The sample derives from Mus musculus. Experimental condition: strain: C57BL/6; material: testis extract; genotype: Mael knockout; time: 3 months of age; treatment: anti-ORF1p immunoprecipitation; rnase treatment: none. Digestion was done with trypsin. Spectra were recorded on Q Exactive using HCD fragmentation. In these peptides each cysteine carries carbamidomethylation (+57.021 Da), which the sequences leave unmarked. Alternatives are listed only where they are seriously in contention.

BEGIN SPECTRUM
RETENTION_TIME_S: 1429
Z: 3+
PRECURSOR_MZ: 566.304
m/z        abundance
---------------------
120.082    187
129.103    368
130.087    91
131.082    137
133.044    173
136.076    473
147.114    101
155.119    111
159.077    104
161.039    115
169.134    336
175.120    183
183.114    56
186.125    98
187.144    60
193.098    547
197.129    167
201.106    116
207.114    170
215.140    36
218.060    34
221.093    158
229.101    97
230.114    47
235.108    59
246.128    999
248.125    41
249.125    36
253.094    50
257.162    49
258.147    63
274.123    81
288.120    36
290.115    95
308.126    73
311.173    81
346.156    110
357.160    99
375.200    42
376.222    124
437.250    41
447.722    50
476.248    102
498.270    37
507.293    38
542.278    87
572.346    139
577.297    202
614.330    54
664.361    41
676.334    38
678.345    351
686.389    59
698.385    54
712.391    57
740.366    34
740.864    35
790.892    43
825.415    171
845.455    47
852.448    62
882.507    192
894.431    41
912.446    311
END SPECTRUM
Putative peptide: CLPVCGKPVNPVTQK
Conf.: 99%
Mods: only the fixed ones | Formula: C73H125N21O21S2 | Calculated mass: 1695.8800 Da | Precursor neutral mass: 1695.890 Da
Peak annotations: 147.114 is y1, 376.222 is y3, 572.346 is y5, 686.389 is y6, 882.507 is y8, 614.330 is y11 2+, 712.391 is y13 2+, 274.123 is b2, 912.446 is b8, 129.103 is y1-H2O, 130.087 is y1-NH3, 257.162 is y2-H2O, 258.147 is y2-NH3, 894.431 is b8-H2O, 447.722 is b8-H2O 2+, 133.044 is a1, 246.128 is a2, 311.173 is PVN internal, 346.156 is CGK internal, 357.160 is PVC internal, 507.293 is PVNPV internal, 542.278 is PVCGK internal
Likely also present: GYSFTTTAER, charge 2, m/z 566.77; its peaks: 175.120 is y1, 221.093 is b2, 308.126 is b3, 375.200 is y3, 476.248 is y4, 577.297 is y5, 678.345 is y6, 825.415 is y7